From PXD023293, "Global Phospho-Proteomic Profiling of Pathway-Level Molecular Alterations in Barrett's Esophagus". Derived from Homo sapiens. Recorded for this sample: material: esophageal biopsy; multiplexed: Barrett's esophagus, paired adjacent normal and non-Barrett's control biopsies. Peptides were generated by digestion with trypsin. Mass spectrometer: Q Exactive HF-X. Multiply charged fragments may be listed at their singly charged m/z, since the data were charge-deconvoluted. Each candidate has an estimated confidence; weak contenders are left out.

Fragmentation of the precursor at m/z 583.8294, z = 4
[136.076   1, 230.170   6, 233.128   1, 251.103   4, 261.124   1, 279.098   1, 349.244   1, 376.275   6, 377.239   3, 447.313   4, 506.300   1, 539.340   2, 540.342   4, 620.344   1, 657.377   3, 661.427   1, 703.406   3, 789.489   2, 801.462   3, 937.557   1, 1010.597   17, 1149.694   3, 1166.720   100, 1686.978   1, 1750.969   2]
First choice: (+229.16)-AQ(+0.98)LGGPEAAK(+229.16)SDETAAK(+229.16) (confidence 55%) or something unlisted (confidence 45%)
Identified fragments:
ion	m/z
whole tag	230.170
y1	376.275
y2	447.313
b5	657.377